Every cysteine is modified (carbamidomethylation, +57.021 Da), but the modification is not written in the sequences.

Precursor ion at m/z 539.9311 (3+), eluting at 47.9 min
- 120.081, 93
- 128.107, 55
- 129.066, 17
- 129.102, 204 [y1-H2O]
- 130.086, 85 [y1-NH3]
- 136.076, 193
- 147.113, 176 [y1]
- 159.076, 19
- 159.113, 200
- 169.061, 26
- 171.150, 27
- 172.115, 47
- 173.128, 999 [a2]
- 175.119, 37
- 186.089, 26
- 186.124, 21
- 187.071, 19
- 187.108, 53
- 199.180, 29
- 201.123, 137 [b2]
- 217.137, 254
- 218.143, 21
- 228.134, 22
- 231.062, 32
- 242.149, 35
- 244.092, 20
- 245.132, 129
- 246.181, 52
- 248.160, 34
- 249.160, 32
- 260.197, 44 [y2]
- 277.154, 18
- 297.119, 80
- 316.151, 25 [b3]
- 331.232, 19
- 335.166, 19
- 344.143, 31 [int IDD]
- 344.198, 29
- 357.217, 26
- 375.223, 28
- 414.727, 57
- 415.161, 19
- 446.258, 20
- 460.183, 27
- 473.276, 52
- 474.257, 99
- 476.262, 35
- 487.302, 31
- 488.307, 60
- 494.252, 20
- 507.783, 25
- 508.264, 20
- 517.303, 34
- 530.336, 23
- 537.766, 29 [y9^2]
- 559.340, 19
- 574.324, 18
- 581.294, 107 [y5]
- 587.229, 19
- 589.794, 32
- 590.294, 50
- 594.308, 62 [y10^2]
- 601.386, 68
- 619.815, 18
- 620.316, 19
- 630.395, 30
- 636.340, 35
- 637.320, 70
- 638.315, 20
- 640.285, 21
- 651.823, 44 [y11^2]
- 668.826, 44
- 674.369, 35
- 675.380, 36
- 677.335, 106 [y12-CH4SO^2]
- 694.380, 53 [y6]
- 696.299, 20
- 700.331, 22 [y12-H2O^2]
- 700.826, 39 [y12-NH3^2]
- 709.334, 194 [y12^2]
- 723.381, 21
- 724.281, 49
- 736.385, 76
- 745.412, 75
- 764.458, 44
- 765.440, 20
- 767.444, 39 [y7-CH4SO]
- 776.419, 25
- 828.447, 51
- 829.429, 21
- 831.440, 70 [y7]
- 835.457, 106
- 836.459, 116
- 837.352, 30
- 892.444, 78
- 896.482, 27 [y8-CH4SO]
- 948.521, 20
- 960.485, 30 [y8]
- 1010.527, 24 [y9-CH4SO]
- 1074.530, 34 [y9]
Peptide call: SIDDLNEHISSM(+15.99)LK
Est. probability: 99%
Close rivals: -
Calculated monoisotopic mass: 1616.7716 Da
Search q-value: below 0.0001
Order not shown by the fragments: S1-I2, S10-M12

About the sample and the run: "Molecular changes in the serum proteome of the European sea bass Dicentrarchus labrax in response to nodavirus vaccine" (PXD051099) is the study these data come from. Sample: Dicentrarchus labrax. The sample: material: blood serum. Digestion enzyme: trypsin. The spectra were recorded on Orbitrap Exploris 480.